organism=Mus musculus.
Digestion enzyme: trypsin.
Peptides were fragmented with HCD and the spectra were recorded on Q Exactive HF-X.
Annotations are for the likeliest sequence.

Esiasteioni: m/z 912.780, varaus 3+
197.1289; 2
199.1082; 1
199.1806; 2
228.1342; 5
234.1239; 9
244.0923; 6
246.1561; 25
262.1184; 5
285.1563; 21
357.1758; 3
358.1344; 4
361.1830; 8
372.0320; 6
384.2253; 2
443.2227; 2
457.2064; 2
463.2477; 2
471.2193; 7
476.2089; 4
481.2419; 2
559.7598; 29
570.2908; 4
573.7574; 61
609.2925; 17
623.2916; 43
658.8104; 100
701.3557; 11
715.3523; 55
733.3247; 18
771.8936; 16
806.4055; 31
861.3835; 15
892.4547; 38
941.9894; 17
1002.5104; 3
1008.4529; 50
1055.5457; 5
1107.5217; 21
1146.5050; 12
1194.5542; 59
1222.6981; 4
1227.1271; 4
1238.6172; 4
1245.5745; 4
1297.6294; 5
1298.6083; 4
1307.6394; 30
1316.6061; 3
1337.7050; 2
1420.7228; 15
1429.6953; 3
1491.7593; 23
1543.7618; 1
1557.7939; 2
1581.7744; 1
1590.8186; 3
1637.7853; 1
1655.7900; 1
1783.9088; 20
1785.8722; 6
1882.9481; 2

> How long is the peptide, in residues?
The peptide has 24 residues.

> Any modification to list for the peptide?
No modifications to list.

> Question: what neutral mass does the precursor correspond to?
A neutral mass of 2735.318 Da follows from (m/z − 1.00728) × 3.

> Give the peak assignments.
y2+ 246.1561, y3+ 361.1830, y4+ 476.2089, y6+ 733.3247, y7+ 861.3835, y8+ 1008.4529, y9+ 1107.5217, y10+ 1194.5542, y11+ 1307.6394, y12+ 1420.7228, y13+ 1491.7593, y14+ 1590.8186, b2+ 262.1184, b10+ 1146.5050, b10++ 573.7574, b11+ 1245.5745, b11++ 623.2916, b12+ 1316.6061, b12++ 658.8104, b13+ 1429.6953, b13++ 715.3523, b14++ 771.8936, b18++ 1002.5104, b12-H2O+ 1298.6083, b15-H2O++ 806.4055, a2+ 234.1239

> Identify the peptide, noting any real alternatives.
{"NFAGNRFSDHVALLSVFQAWDDAR": "high, 99%"}

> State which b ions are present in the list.
b2, b10, b11, b12, b13, b14 and b18.

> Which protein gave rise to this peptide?
ATP-dependent RNA helicase A (Dhx9, O70133), residues 908 to 931.

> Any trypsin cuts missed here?
1, C-terminal to R6.